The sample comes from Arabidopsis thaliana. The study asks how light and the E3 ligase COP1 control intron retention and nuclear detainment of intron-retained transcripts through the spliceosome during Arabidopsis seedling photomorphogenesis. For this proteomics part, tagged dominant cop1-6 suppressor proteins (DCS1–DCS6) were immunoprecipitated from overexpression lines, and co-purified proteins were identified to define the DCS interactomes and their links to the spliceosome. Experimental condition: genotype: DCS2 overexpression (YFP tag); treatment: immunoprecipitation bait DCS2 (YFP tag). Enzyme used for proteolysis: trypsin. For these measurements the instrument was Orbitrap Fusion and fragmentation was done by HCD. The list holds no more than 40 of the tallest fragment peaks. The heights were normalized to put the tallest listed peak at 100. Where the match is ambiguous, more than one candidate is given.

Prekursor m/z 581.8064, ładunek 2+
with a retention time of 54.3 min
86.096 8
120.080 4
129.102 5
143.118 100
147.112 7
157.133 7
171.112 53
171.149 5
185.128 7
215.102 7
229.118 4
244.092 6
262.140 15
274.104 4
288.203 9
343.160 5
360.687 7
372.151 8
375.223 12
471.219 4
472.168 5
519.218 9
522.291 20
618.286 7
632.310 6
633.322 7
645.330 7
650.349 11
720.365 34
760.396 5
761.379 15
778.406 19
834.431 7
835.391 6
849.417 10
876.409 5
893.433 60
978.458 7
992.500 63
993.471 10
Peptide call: AVVDQQFLDK
Confidence: 0.99
Modifications: none | Bond coverage: 8 of 9 | Neutral mass: 1161.598 Da
Ion assignments:
| m/z | ion |
|---|---|
| 143.118 | a2 |
| 992.500 | y8 |
| 893.433 | y7 |
| 171.112 | b2 |
| 522.291 | y4 |
| 778.406 | y6 |
| 262.140 | y2 |
| 761.379 | y6-NH3 |
| 375.223 | y3 |
| 650.349 | y5 |
| 519.218 | internal-DQQF |
| 86.096 | immonium L/I |
| 372.151 | internal-DQQ |
| 147.112 | y1 |
| 633.322 | y5-NH3 |
| 215.102 | internal-VD |
| 244.092 | internal-DQ |
| 129.102 | y1-H2O |
| 343.160 | internal-VDQ |
| 876.409 | y7-NH3 |
| 760.396 | y6-H2O |
| 471.219 | internal-VDQQ |
| 120.080 | immonium F |
| 229.118 | internal-LD |